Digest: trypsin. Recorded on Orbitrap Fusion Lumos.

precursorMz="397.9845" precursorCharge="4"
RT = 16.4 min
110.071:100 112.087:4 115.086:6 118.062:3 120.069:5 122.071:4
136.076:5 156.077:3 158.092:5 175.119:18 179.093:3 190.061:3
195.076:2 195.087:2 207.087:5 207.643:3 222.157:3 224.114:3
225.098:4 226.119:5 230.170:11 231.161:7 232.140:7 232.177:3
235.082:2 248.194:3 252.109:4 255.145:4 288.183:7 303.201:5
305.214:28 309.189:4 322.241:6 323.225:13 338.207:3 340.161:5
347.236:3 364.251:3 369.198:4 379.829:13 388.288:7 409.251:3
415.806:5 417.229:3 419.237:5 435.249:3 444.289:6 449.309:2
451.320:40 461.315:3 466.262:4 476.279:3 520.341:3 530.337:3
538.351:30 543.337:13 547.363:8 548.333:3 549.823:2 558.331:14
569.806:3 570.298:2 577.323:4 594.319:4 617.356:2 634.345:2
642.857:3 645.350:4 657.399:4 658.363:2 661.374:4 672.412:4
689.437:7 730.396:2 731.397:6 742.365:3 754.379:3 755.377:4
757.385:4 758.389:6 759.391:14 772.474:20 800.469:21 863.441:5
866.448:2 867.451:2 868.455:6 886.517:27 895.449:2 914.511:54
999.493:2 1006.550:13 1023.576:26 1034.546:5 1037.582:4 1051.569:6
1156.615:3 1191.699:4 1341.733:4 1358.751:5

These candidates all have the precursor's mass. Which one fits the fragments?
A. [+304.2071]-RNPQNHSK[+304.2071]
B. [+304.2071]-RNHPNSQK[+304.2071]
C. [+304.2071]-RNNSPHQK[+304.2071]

Select A ([+304.2071]-RNPQNHSK[+304.2071]). b and y ions matched in the spectrum: 11 for A, 5 for B and 5 for C.

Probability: 99%
Matched peaks: [(451.32, "y1"), (538.35, "y2"), (338.21, "y3^2"), (461.32, "b1"), (231.16, "b1^2"), (288.18, "b2^2"), (672.41, "b3"), (800.47, "b4"), (914.51, "b5"), (1051.57, "b6"), (569.81, "b7^2"), (520.34, "y2-H2O"), (657.40, "y3-H2O"), (558.33, "b2-NH3"), (1034.55, "b6-NH3"), (547.36, "a2"), (772.47, "a4"), (886.52, "a5"), (1023.58, "a6"), (340.16, "NPQ internal"), (110.07, "Imm-H"), (112.09, "Imm-R-NH3"), (305.21, "intact tag")]